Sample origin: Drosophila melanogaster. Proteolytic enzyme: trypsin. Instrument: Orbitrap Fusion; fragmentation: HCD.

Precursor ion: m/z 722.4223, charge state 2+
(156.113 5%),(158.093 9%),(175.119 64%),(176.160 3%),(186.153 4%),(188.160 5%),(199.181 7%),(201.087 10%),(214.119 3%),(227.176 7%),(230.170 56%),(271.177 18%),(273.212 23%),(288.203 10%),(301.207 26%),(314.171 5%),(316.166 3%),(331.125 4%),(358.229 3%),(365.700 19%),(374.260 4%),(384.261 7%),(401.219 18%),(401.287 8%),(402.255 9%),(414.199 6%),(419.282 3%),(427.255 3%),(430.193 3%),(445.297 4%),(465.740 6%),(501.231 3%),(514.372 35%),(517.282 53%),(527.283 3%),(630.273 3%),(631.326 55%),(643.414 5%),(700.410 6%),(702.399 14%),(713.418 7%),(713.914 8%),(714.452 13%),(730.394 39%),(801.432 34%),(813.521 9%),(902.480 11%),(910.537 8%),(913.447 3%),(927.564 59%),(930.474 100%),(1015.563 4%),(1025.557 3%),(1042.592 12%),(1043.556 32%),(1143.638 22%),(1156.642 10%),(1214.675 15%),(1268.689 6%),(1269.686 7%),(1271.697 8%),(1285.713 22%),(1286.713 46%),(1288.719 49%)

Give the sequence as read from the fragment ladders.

Precursor: m/z 722.4223; charge: 2+; neutral mass: 1442.830 Da.

y ions read from the C-terminal end; the starting point is water plus a proton (19.018):
y1 175.119: +156.101 = R
y2 288.203: +113.084 = L/I
y3 401.287: +113.084 = L/I
y4 514.372: +113.085 = L/I
y5 643.414: +129.042 = E
y6 714.452: +71.038 = A
y7 813.521: +99.069 = V
y8 927.564: +114.043 = N
y9 1042.592: +115.028 = D
y10 1143.638: +101.046 = T
Step from the final y ion to the whole peptide (MH+): 300.20 = A with the terminal +229.16

b fragments, read from the N-terminus, starting with one proton (1.007):
b1 301.207: +300.200 = A with the terminal +229.16
b2 402.255: +101.048 = T
b3 517.282: +115.027 = D
b4 631.326: +114.044 = N
b5 730.394: +99.068 = V
b6 801.432: +71.038 = A
b7 930.474: +129.042 = E
b8 1043.556: +113.082 = L/I
b9 1156.642: +113.086 = L/I
(MH+ - H2O) less the final b ion: 269.18 = tentatively L/I + R, order unknown

The match is the peptide [TMT6plex]-ATDNVAEIILR. Its calculated mass is 1442.830 Da. Telling L from I takes more than these masses.

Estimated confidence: very high, 99%
Marked peaks:
  175.119 y1 +R
  288.203 y2 +L
  401.287 y3 +I
  514.372 y4 +I
  643.414 y5 +E
  714.452 y6 +A
  813.521 y7 +V
  927.564 y8 +N
  1042.592 y9 +D
  1143.638 y10 +T
  301.207 b1 +[TMT6plex]-A
  402.255 b2 +T
  517.282 b3 +D
  631.326 b4 +N
  730.394 b5 +V
  801.432 b6 +A
  930.474 b7 +E
  1043.556 b8 +I
  1156.642 b9 +I
  158.093 y1-NH3
  271.177 y2-NH3
  384.261 y3-NH3
  910.537 y8-NH3
  913.447 b7-NH3
  273.212 a1
  374.260 a2
  702.399 a5
  902.480 a7
  1015.563 a8
  713.418 prec-H2O++
  713.914 prec-NH3++
  199.181 II-CO internal
  201.087 AE internal
  214.119 NV internal
  227.176 II internal
  314.171 AEI internal
  331.125 TDN internal
  414.199 NVAE internal
  427.255 AEII internal
  430.193 TDNV internal
  230.170 whole tag